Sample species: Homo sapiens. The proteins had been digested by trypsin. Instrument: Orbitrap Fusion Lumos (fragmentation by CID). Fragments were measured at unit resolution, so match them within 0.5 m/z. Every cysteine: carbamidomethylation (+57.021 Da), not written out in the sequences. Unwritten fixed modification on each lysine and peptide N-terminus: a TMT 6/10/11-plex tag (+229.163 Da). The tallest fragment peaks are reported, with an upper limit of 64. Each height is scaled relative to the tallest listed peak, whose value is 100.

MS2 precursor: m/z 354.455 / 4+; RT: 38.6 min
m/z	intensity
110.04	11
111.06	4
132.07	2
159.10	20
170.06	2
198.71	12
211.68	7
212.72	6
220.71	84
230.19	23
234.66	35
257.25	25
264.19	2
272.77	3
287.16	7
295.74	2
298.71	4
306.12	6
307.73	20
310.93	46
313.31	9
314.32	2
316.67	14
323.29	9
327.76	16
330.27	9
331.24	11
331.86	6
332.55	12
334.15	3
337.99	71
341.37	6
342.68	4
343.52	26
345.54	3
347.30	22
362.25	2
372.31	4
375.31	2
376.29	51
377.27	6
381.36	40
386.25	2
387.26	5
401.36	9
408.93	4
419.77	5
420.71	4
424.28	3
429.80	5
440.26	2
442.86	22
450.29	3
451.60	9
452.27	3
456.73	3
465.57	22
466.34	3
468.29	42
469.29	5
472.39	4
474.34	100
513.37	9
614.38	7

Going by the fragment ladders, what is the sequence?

The precursor, m/z 354.455 with charge state 4+, has neutral mass 1413.791 Da.

y ladder as read from the C-terminus, with water plus a proton (19.018) as the base:
y1 376.29: +357.27 = K(+229.16)
y2 513.37: +137.08 = H
y3 614.38: +101.01 = T
Last y ion to MH+: 800.42 = a gap of unknown composition

b series from the N-terminal end, starting value H+ (1.007):
b1 331.24: +330.23 = T with the terminal +229.16
b2 468.29: +137.05 = H

Joining the ladders at b 468.29 and y 614.38: 333.14 = a mass that would fit F + W, or M(+15.99) + W

These singly charged ions give only part of the sequence: TH{333.14}THK.

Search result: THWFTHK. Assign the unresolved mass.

- WF: calculated 333.148, observed 333.14
Its calculated mass is 1413.792 Da, and the precursor gives 1413.791.

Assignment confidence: 0.99
Peak labels:
y5++	474.34
y1+	376.29
b2+	468.29
y4++	381.36
b2++	234.66
y2++	257.25
b5-H2O++	442.86
b6+++	347.30
immonium W	159.10
y3++	307.73
b3++	327.76
y5+++	316.67
immonium H	110.04
b1+	331.24
y2+	513.37
b4++	401.36
y3+	614.38
y1+ isotope	377.27
b2+ isotope	469.29
b2-H2O+	450.29
a2+	440.26